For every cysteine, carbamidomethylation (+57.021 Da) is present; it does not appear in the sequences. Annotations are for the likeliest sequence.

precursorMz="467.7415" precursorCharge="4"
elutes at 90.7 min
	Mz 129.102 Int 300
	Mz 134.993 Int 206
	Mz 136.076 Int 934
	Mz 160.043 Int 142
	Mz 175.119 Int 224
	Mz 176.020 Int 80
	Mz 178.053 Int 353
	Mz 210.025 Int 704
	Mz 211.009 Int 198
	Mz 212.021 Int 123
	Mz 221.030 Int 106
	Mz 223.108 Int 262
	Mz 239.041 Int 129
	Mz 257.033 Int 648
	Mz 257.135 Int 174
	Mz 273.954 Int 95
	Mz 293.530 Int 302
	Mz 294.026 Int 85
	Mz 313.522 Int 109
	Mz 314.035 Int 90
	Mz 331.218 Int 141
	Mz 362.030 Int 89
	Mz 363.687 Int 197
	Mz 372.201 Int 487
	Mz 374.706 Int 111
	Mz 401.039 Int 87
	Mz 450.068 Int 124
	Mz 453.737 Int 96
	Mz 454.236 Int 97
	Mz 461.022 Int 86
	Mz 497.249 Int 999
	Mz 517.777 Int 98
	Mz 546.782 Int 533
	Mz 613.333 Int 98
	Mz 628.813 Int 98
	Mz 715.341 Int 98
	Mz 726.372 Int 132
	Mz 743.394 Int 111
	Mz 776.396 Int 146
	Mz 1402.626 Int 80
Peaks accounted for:
497.249: y7(2+)
136.076: imm Y
546.782: y8(2+)
372.201: y5(2+)
175.119: y1
363.687: y5-NH3(2+)
776.396: b7
331.218: y2
726.372: y5-NH3
743.394: y5
613.333: b6
454.236: y6(2+) M+1
453.737: y6(2+)
Candidate: AKLQDGYVSYPWERR - 99%
Theoretical neutral mass: 1866.9377 Da | Explained intensity: 46% | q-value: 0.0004 | Order not shown by the fragments: A1-G6, P11-E13

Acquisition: Taxonomy: Arabidopsis thaliana. Conditions of this sample: material: flowers, immunoprecipitated. The sample was digested using trypsin. The mass spectrometer was Q Exactive.